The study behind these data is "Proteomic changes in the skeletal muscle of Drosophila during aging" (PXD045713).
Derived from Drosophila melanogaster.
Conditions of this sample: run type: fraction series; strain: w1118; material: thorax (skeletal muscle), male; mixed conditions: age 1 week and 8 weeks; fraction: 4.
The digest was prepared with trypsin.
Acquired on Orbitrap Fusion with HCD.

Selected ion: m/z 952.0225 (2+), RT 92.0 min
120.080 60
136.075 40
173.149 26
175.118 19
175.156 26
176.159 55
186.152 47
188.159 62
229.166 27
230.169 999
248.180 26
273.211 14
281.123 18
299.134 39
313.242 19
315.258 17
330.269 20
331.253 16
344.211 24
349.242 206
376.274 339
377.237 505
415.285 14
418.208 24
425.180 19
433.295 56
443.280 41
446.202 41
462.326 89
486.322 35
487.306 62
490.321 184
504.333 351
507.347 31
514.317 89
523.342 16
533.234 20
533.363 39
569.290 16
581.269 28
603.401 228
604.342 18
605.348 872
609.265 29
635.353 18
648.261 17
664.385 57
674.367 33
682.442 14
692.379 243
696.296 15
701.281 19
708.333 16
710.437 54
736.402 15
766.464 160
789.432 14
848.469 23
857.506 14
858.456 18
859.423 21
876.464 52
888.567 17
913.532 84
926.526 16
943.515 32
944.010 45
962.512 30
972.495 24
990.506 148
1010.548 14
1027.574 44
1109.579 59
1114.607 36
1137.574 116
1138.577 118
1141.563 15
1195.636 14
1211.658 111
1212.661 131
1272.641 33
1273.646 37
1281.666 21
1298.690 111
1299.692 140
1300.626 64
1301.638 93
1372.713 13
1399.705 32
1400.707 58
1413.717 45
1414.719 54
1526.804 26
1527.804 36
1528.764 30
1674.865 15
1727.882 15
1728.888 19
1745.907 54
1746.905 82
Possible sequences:
1) [TMT6plex]-FIDSPSNFYVQK[TMT6plex]: almost certain, 99%
Chemical formula: C84[13C]8H137N17[15N]2O24; Calculated mass: 1902.0293 Da; Error: +0.6 ppm; Explained intensity: 82%; Bond coverage: 11 of 11; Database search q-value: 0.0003; Neutral mass: 1902.030 Da; Stretches of unproven order: none
Peak annotations:
| m/z | ion |
|---|---|
| 120.08 | F immonium |
| 136.08 | Y immonium |
| 230.17 | cleaved tag |
| 281.12 | int(PSN-18) |
| 299.13 | int(PSN) |
| 349.24 | a1 |
| 376.27 | y1 |
| 377.24 | b1 |
| 425.18 | int(NFY) |
| 446.20 | int(PSNF) |
| 462.33 | a2 |
| 486.32 | y2-18 |
| 487.31 | y2-17 |
| 490.32 | b2 |
| 504.33 | y2 |
| 603.40 | y3 |
| 605.35 | b3 |
| 609.27 | int(PSNFY) |
| 664.39 | a4 |
| 674.37 | b4-18 |
| 692.38 | b4 |
| 708.33 | int(PSNFYV) |
| 766.46 | y4 |
| 789.43 | b5 |
| 848.47 | a6 |
| 858.46 | b6-18 |
| 876.46 | b6 |
| 913.53 | y5 |
| 962.51 | a7 |
| 972.50 | b7-18 |
| 990.51 | b7 |
| 1010.55 | y6-17 |
| 1027.57 | y6 |
| 1109.58 | a8 |
| 1114.61 | y7 |
| 1137.57 | b8 |
| 1138.58 | b8 isotope |
| 1211.66 | y8 |
| 1212.66 | y8 isotope |
| 1272.64 | a9 |
| 1273.65 | a9 isotope |
| 1281.67 | y9-17 |
| 1298.69 | y9 |
| 1299.69 | y9 isotope |
| 1300.63 | b9 |
| 1301.64 | b9 isotope |
| 1399.71 | b10 |
| 1413.72 | y10 |
| 1414.72 | y10 isotope |
| 1526.80 | y11 |
| 1527.80 | y11 isotope |